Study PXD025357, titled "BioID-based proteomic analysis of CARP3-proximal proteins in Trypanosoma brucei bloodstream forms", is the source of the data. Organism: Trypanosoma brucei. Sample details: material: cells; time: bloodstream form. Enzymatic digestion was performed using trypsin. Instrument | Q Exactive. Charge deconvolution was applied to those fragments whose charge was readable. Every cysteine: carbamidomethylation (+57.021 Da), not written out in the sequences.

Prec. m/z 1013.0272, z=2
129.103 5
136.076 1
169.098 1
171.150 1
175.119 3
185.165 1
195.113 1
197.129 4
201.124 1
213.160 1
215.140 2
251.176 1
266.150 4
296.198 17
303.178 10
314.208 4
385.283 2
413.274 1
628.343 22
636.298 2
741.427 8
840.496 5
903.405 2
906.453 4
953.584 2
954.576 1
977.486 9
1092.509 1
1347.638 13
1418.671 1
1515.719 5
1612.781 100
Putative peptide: LTVVPPAPSADAPFMEQVR
Match probability: 99%
Competing matches: none in contention
PTMs: none
Formula: C91H145N23O27S
Precursor mass error: -0.1 ppm
Share of listed intensity explained: 74%
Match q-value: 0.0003
Protein match: Cation-transporting ATPase, putative (Tb08.12O16.210, Q57YG5)
Taxon: Trypanosoma brucei
Precursor neutral mass: 2024.040 Da
Residues the ladder does not order: L1-T2, P8-A10, P13-V18
Peak identities:
ion	m/z
y1	175.119
y7	906.453
y8	977.486
y9	1092.509
y12	1347.638
y13	1418.671
y14	1515.719
y15	1612.781
b2	215.140
b3	314.208
b4	413.274
b2-H2O	197.129
b3-H2O	296.198
a4	385.283
int PA	169.098
int PP	195.113
int TV	201.124
int PPA	266.150